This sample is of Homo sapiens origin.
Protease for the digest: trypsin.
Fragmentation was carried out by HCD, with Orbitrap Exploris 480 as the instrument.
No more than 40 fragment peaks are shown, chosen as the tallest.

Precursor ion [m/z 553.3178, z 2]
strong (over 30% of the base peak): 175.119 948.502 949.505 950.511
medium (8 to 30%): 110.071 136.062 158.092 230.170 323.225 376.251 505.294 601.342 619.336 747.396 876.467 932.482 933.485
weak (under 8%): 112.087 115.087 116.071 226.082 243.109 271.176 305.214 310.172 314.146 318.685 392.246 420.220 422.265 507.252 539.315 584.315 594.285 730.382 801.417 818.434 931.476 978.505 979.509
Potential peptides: {"[TMTpro]-AENQALR": "99%"}
Chemical formula: C40[13C]7H81N13[15N]2O15
Monoisotopic mass: 1104.6212 Da
Intensity explained: 31%
Neutral mass: 1104.621 Da
Residues whose order the peaks leave open: none
Matched peaks: imm(R-NH3) 112.087 | y1-NH3 158.092 | y1 175.119 | y2-NH3 271.176 | intact tag 305.214 | internal NQA 314.146 | b1 376.251 | b2 505.294 | y5-NH3 584.315 | y5 601.342 | b3 619.336 | y6 730.382 | b4 747.396 | b5 818.434